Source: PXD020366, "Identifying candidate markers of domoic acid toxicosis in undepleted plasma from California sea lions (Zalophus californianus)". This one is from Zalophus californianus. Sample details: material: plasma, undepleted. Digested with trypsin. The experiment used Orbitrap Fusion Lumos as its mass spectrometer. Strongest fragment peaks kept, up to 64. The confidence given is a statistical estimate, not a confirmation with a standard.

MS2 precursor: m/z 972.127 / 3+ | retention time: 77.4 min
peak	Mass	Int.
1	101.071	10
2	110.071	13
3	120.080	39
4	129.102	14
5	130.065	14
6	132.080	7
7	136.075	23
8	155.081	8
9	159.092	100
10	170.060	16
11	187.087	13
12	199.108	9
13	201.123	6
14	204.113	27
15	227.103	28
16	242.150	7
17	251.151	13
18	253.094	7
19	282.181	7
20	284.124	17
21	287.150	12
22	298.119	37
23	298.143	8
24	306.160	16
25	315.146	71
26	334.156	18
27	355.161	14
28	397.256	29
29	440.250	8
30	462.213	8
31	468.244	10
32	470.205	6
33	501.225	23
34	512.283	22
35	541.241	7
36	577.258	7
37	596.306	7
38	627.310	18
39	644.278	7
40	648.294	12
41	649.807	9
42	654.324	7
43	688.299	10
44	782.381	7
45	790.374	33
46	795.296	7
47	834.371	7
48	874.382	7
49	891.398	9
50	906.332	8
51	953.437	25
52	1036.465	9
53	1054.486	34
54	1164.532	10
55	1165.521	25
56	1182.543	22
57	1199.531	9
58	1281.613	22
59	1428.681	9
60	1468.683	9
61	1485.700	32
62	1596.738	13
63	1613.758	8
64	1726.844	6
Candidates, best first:
* WQWFWGPEALQGFVQTYYDDHLK	99%
Molecular formula: C142H184N32O36; Calculated monoisotopic mass: 2913.3551 Da; Backbone bonds with an ion: 17 of 22; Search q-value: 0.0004; Protein: Apolipoprotein C-IV (APOC4, A0A6P9FIN6); Residues: 65-87; Measured neutral mass: 2913.359 Da; Order not shown by the fragments: W1-Q2, P7-A9, H21-K23
Peak identities: 397.26 is y3, 512.28 is y4, 627.31 is y5, 790.37 is y6, 953.44 is y7, 1054.49 is y8, 1182.54 is y9, 1281.61 is y10, 1428.68 is y11, 1485.70 is y12, 1613.76 is y13, 1726.84 is y14, 315.15 is b2, 501.23 is b3, 648.29 is b4, 834.37 is b5, 891.40 is b6, 129.10 is y1-H2O, 1036.47 is y8-H2O, 1164.53 is y9-H2O, 1165.52 is y9-NH3, 1596.74 is y13-NH3, 298.12 is b2-NH3, 1468.68 is b12-H2O, 287.15 is a2, 155.08 is int GP, 199.11 is int PE-CO, 227.10 is int PE, 242.15 is int LQ, 251.15 is int HL, 253.09 is int DH, 284.12 is int GPE, 306.16 is int WF-CO, 334.16 is int WF, 355.16 is int GPEA, 462.21 is int QWF, 470.21 is int WGPE, 577.26 is int WFWG, 596.31 is int PEALQG, 101.07 is imm. Q, 110.07 is imm. H, 120.08 is imm. F, 136.08 is imm. Y, 159.09 is imm. W